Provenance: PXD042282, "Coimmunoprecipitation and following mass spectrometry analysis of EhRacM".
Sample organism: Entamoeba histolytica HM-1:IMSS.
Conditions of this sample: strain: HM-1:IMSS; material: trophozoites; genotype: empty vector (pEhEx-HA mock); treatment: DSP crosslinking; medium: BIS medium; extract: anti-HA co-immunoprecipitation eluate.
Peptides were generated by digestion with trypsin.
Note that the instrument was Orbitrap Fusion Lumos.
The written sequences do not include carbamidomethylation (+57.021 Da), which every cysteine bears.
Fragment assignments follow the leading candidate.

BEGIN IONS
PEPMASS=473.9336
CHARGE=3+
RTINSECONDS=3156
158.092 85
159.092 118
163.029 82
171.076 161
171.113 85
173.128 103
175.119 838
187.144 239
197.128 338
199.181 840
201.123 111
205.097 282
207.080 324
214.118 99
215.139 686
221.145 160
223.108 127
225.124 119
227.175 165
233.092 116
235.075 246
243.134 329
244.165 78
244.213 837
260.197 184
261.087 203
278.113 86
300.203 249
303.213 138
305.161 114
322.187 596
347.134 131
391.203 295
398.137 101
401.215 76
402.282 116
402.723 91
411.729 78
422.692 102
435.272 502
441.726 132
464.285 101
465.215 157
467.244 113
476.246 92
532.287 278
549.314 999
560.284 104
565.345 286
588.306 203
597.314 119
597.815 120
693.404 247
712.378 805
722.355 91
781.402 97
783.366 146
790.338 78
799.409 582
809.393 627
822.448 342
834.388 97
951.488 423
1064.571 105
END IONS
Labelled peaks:
  175.119 y1
  303.213 y2
  402.282 y3
  565.345 y4
  693.404 y5
  822.448 y6
  411.729 y6++
  951.488 y7
  476.246 y7++
  1064.571 y8
  597.314 y9++
  227.175 b2
  158.092 y1-NH3
  402.723 y6-H2O++
  467.244 y7-H2O++
  588.306 y9-H2O++
  199.181 a2
  597.815 y9++ iso1
Possible peptides:
1. LIELEEQYVKR (confidence 99%)
Formula: C64H106N16O20
Mass error: +1.4 ppm
Explained intensity: 28%
Backbone bonds with an ion: 9 of 10
Observed mass: 1418.779 Da
Probable second peptide in the scan: M(+15.99)SYNIFR/2 at m/z 473.73, with b2 235.075, y2 322.187, b3 398.137, y3 435.272, y4 549.314, y5 712.378, y6 799.409